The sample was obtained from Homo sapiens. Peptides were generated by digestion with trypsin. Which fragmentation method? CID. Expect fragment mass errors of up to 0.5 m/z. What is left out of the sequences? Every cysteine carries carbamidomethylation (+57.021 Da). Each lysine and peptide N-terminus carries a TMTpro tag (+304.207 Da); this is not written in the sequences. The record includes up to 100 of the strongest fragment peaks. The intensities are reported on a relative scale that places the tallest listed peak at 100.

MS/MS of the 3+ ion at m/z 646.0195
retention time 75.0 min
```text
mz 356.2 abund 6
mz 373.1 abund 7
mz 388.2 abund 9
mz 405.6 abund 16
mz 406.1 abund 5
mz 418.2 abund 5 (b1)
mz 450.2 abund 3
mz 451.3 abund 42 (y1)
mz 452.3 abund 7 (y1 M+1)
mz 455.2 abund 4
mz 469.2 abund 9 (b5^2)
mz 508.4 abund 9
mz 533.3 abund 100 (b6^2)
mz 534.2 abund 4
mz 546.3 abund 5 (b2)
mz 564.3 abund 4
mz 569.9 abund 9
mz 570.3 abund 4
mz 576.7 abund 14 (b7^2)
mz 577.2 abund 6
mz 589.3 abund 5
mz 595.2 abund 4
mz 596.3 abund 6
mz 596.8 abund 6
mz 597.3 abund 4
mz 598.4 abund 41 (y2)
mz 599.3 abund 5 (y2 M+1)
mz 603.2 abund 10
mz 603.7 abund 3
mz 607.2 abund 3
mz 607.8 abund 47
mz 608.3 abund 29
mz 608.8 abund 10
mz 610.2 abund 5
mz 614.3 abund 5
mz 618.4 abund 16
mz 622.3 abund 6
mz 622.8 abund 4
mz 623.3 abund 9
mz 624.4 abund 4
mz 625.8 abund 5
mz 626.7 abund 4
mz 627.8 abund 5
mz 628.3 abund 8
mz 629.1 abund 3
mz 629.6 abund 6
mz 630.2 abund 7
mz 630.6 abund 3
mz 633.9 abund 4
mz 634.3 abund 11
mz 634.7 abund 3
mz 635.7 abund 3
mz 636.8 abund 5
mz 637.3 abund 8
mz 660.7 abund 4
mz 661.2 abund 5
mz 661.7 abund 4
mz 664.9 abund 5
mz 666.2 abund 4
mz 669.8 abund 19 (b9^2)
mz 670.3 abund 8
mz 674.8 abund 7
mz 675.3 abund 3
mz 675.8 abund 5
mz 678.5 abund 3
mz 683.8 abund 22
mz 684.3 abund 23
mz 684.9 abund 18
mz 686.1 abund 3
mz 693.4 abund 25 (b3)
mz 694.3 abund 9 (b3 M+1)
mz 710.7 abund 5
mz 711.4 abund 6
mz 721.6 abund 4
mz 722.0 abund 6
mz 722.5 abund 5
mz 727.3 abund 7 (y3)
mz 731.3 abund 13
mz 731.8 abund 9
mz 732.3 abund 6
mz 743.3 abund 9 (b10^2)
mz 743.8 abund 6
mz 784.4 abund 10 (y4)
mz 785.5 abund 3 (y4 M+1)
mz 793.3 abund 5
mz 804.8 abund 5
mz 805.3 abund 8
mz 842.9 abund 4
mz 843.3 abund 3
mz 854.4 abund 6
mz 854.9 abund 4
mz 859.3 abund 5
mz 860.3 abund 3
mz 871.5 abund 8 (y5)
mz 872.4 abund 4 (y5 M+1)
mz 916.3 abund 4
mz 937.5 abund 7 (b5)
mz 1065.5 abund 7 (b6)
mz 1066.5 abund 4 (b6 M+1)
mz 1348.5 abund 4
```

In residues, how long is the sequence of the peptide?
A total of 11 residues.

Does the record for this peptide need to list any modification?
Yes, it has oxidation on M3.

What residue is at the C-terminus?
The residue is lysine (K).

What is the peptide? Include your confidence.
LQM[+15.9949]PFQSGEFK
Match probability: 0.99
Other contenders: none

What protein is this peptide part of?
DNA-directed RNA polymerase, mitochondrial (POLRMT, O00411), residues 144 to 154.

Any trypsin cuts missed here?
Count: 0.